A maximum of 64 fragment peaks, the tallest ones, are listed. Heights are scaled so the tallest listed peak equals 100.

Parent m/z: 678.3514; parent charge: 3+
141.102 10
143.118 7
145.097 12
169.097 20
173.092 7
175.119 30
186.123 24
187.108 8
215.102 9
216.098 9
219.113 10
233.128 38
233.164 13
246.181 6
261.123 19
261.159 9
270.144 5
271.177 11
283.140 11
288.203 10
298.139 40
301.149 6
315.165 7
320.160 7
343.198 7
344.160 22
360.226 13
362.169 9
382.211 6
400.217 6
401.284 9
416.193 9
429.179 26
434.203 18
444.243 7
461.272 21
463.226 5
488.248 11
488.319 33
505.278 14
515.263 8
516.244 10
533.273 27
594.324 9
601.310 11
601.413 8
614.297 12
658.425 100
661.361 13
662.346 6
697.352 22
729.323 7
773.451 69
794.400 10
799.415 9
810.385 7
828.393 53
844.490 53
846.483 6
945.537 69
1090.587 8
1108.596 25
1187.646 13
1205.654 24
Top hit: VDGKPAEMPYTADGLSILR, 99%
Modifications: none | Chemical formula: C89H145N23O29S | Error: +1.2 ppm | Intensity explained: 72% | Cleavages seen: 13 of 18 | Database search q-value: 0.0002 | Source protein: VWFD domain-containing protein (DPMN_105036, A0A9D4H8U5) | Position in protein: 1431-1449 | Organism: Dreissena polymorpha
Explained peaks:
141.10 internal PA-CO
145.10 internal TA-CO
169.10 internal PA
173.09 internal TA
175.12 y1
186.12 internal GK
187.11 a2
215.10 b2
233.13 internal PY-CO
261.12 internal PY
271.18 y2-NH3
288.20 y2
298.14 internal PAE
301.15 internal DGK
344.16 internal PYT-H2O
362.17 internal PYT
382.21 b4-H2O
400.22 b4
401.28 y3
429.18 internal PAEM
463.23 b9++
488.32 y4
594.32 y11-H2O++
658.43 y6
697.35 b7
773.45 y7
810.39 b8-H2O
828.39 b8
844.49 y8
945.54 y9
1090.59 y10-H2O
1108.60 y10
1187.65 y11-H2O
1205.65 y11

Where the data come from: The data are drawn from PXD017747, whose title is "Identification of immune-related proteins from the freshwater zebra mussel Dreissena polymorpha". The biological source of the sample is Dreissena polymorpha. Peptides were generated by digestion with trypsin. The mass spectrometer used for acquisition was Q Exactive HF.